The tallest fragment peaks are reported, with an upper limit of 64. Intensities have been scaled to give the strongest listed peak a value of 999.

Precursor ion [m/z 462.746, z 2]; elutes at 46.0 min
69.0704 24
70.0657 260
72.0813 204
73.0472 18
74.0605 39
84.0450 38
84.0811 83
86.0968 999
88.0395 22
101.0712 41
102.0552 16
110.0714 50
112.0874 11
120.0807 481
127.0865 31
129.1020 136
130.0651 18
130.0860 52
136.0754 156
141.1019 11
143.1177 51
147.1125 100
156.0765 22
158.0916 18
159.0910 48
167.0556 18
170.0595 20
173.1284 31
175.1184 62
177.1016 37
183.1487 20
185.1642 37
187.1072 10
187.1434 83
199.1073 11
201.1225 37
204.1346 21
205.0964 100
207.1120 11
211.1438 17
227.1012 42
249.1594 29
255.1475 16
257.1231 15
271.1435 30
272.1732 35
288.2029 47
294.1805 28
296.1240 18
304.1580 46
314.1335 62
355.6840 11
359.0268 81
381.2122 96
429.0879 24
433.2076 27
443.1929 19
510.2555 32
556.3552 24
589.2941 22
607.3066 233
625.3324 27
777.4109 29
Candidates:
* FGIPESFK (confidence 0.99)
PTMs: none
Chemical formula: C45H65N9O12
Matched intensity: 67%
Order not fixed by the main ion series: none
Ion assignments:
y1+ +K: 147.1125
y2+ +F: 294.1805
y3+ +S: 381.2122
y4+ +E: 510.2555
y5+ +P: 607.3066
y5++: 304.1580
y7+ +GI: 777.4109
b2+ +FG: 205.0964
y1-H2O+: 129.1020
y1-NH3+: 130.0860
y5-H2O+: 589.2941
a2+: 177.1016
IP-CO internal: 183.1487
PE-CO internal: 199.1073
IP internal: 211.1438
PE internal: 227.1012
PES-H2O internal: 296.1240
PES internal: 314.1335
immonium P: 70.0657
immonium E-H2O: 84.0450
immonium K-NH3: 84.0811
immonium L/I: 86.0968
immonium E: 102.0552
immonium F: 120.0807

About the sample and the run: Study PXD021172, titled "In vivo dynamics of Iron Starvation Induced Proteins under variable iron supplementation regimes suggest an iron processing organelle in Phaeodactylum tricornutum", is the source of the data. Sample source (organism): Phaeodactylum tricornutum. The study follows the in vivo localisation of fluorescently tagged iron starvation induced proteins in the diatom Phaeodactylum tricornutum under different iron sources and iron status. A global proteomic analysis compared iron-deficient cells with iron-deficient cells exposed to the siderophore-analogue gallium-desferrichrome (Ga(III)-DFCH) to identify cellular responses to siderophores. Sample conditions: material: cells. The proteins had been digested by trypsin. Acquisition was done on Q Exactive Plus.